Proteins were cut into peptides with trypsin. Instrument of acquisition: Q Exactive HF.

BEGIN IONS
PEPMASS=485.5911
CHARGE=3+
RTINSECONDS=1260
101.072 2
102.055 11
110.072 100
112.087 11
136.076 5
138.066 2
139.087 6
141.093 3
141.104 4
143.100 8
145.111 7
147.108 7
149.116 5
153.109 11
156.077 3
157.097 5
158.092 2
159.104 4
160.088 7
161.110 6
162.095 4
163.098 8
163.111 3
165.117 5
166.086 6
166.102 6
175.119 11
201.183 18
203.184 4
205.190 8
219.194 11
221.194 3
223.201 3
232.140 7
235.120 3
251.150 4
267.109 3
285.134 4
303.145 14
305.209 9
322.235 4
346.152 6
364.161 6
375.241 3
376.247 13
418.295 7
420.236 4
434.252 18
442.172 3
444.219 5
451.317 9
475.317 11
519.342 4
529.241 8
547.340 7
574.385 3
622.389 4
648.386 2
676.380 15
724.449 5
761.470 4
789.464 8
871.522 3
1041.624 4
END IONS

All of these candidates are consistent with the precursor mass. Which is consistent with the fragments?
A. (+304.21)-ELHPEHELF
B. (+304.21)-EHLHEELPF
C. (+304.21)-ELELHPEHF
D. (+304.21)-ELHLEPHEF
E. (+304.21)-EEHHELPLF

C fits best.

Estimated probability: 99%
Peak assignments: y1 at 166.086 | y2 at 303.145 | y4 at 529.241 | b1 at 434.252 | b2 at 547.340 | b3 at 676.380 | b4 at 789.464 | y2-H2O at 285.134 | a2 at 519.342 | a3 at 648.386 | a4 at 761.470 | int(HPE-H2O) at 346.152 | int(HPE) at 364.161 | imm E at 102.055 | imm H at 110.072